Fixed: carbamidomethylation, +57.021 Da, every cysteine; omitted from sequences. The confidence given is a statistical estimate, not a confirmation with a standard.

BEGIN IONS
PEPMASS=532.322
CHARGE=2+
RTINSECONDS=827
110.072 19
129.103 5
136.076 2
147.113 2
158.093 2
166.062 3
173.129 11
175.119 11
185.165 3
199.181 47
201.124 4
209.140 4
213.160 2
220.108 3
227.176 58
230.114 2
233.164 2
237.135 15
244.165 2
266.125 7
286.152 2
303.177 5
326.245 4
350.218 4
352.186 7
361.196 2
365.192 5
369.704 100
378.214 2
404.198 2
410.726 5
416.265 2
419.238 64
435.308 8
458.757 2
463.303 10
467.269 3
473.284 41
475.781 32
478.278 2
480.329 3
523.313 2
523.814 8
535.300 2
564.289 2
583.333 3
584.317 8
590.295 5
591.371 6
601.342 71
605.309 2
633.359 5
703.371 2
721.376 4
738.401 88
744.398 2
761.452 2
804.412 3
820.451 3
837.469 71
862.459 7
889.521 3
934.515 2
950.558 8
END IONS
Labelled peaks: 175.119 y1 +R, 303.177 y2 +Q, 416.265 y3 +L, 473.284 y4 +G, 601.342 y5 +Q, 738.401 y6 +H, 369.704 y6²⁺, 837.469 y7 +V, 419.238 y7²⁺, 950.558 y8 +L, 475.781 y8²⁺, 227.176 b2 +IL, 326.245 b3 +V, 463.303 b4 +H, 889.521 b8, 158.093 y1-NH3, 286.152 y2-NH3, 584.317 y5-NH3, 721.376 y6-NH3, 820.451 y7-NH3, 410.726 y7-NH3²⁺, 467.269 y8-NH3²⁺, 199.181 a2, 435.308 a4, 523.313 prec-H2O²⁺, 523.814 prec-NH3²⁺, 185.165 int. LV-CO, 209.140 int. VH-CO, 213.160 int. LV, 237.135 int. VH, 266.125 int. HQ, 350.218 int. LVH, 365.192 int. VHQ, 478.278 int. LVHQ, 110.072 immonium H
Candidate peptides:
1) ILVHQGLQR | 0.99
Modifications: none | Elemental formula: C47H82N16O12 | Bond coverage: 8 of 8 | Source protein: Single-stranded-DNA-specific exonuclease RecJ (VC_2417, Q9KPF1) | Protein positions: 248-256 | Taxon: Vibrio cholerae | Order not fixed by the main ion series: none

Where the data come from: The analysed material came from Vibrio cholerae O1 biovar El Tor str. N16961. Membrane fractions of Vibrio cholerae wild type, a glpG deletion mutant and an rssP insertion mutant were compared by label-free proteomics. The aim was to find proteins that need the rhomboid proteases GlpG or RssP for membrane localization. Experimental condition: strain: N16961; material: membrane fraction; fraction: gel band 10. The digest was prepared with trypsin. Data acquired on Orbitrap Fusion Lumos.